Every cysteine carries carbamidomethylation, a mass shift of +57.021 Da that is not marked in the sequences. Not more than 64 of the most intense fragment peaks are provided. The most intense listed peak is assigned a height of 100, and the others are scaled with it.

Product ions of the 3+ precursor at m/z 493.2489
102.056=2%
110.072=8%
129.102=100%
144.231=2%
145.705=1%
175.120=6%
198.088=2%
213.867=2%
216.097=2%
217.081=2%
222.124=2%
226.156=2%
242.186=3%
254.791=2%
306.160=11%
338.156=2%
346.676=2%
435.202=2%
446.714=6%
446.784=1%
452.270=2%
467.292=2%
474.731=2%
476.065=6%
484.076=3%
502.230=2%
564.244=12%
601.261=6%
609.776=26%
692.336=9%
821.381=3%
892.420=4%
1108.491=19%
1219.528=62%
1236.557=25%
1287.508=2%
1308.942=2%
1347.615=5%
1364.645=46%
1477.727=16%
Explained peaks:
* 175.120 = y1+
* 306.160 = y2+
* 435.202 = y3+
* 564.244 = y4+
* 692.336 = y5+
* 346.676 = y5++
* 821.381 = y6+
* 892.420 = y7+
* 446.714 = y7++
* 1108.491 = y9+
* 1236.557 = y10+
* 1364.645 = y11+
* 242.186 = b2+
* 338.156 = y5-NH3++
* 502.230 = y8-H2O++
* 1219.528 = y10-NH3+
* 609.776 = y10-H2O++
* 1347.615 = y11-NH3+
* 1477.727 = precursor+
* 198.088 = int. QS-H2O
* 216.097 = int. QS
* 217.081 = int. SE
* 102.056 = immonium E
Rank 1: LKQSEAEKEEMR (0.99)
Modified residues: none
Chemical formula: C60H104N18O23S
Precursor mass error: +0.4 ppm
Explained intensity: 65%
Bond coverage: 10 of 11
Measured neutral mass: 1476.725 Da
Residues the ladder does not order: S4-E5

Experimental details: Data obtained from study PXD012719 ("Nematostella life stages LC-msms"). The sample derives from Nematostella vectensis. Cleavage enzyme: trypsin. Acquisition instrument: Q Exactive. Peaks come from MaxQuant's processed lists, in which most multiply charged fragments are given as 1+.